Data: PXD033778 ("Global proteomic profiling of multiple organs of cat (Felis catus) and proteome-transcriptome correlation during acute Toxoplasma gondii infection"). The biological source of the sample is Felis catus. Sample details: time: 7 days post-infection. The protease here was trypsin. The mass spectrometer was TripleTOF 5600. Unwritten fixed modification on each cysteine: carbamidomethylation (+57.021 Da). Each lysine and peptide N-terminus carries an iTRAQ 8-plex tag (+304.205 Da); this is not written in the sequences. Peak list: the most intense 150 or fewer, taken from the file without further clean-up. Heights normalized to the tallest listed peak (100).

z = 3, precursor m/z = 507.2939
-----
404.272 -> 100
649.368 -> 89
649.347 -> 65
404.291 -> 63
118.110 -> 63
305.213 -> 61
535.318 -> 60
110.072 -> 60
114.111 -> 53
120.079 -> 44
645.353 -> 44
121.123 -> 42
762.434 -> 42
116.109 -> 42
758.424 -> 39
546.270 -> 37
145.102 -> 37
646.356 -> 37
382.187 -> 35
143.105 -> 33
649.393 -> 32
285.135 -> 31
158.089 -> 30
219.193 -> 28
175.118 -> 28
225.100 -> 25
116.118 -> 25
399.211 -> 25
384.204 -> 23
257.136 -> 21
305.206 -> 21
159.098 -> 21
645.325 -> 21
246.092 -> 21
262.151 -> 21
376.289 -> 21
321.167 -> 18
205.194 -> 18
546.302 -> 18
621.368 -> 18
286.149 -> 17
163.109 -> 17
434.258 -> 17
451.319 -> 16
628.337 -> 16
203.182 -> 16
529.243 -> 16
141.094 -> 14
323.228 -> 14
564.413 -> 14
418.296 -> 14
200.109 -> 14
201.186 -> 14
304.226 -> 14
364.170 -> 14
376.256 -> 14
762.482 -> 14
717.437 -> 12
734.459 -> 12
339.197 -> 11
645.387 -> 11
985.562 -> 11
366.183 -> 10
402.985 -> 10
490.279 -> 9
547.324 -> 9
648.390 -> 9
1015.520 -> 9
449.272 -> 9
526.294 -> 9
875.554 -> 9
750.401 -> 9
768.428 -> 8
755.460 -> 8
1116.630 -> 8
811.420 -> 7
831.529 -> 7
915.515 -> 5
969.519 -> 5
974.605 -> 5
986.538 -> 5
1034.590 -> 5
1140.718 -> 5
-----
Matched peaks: y1 +R (175.118) | y2 +S (262.151) | y3 +H (399.211) | y3++ (200.109) | y4 +F (546.270) | y5 +V (645.353) | y6 +I (758.424) | y8 +NL (985.562) | b2 +VM (535.318) | b3 +N (649.368) | b4 +L (762.434) | b6 +IV (974.605) | y3-NH3 (382.187) | y4-NH3 (529.243) | a1 (376.289) | a3 (621.368) | int(VFH) (384.204) | imm H (110.072) | tag ion (305.213) | reporter ion (114.111) | reporter ion (116.109) | reporter ion (116.118) | reporter ion (118.110) | reporter ion (121.123) | y5 isotope (646.356)
Ranking:
1. VMNLIVFHSR (very strong, 99%)
Calculated mass: 1518.8648 Da | Explained intensity: 46% | Bonds covered: 8 of 9 | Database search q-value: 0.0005 | Source protein: NCK associated protein 1 like (NCKAP1L, A0ABI7ZZP7) | Observed mass: 1518.860 Da